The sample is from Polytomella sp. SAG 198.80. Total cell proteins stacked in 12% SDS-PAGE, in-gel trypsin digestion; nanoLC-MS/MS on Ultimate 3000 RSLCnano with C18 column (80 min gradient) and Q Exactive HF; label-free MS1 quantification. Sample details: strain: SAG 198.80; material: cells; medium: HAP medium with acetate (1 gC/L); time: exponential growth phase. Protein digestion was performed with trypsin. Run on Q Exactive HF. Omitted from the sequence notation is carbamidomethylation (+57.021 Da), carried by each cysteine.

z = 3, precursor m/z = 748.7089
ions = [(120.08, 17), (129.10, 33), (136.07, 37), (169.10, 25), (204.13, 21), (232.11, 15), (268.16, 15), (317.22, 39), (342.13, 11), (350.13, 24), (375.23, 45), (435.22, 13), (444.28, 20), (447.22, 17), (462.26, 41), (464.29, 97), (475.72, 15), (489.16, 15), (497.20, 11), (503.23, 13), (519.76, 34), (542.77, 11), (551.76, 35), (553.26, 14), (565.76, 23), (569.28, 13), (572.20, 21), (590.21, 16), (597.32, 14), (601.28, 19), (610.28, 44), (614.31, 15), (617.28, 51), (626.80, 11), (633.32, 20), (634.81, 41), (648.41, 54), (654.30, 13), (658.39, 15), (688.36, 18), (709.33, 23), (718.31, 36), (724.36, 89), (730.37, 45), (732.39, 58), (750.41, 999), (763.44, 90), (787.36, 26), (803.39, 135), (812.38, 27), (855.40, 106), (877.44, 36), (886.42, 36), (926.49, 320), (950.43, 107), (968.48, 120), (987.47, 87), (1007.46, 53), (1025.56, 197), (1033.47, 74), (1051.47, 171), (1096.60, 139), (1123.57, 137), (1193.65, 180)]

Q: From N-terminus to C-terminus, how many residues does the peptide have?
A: The peptide is 20 residues long.

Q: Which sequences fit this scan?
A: YGIKPEDM[Oxidation]TPAVYDAIFLGK
Probability: 99%

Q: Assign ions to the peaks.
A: F immonium (120.08), y(1)-H2O (129.10), Y immonium (136.07), internal PA (169.10), y(2) (204.13), internal PAV (268.16), y(3) (317.22), internal PED (342.13), internal YDA (350.13), internal DAIF (447.22), b(4) (462.26), y(4) (464.29), b(8)^2+ (475.72), internal PEDM[Oxidation] (489.16), b(10)-H2O^2+ (565.76), internal PEDM[Oxidation]T (590.21), y(11)^2+ (597.32), b(11)-H2O^2+ (601.28), b(11)^2+ (610.28), y(6) (648.41), b(6) (688.36), y(7) (763.44), b(7) (803.39), b(8)-CH4SO (886.42), y(8) (926.49), b(8) (950.43), b(9)-CH4SO (987.47), y(9) (1025.56), b(9)-H2O (1033.47), b(9) (1051.47), y(10) (1096.60), y(11) (1193.65)

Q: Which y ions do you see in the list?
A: y2, y3, y4, y6, y7, y8, y9, y10 and y11.

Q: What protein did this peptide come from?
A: leucine--tRNA ligase (PPAR00522_LOCUS6220, A0A7S0UUZ6, Polytomella parva), residues 631 to 650.

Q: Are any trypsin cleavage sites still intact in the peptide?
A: No.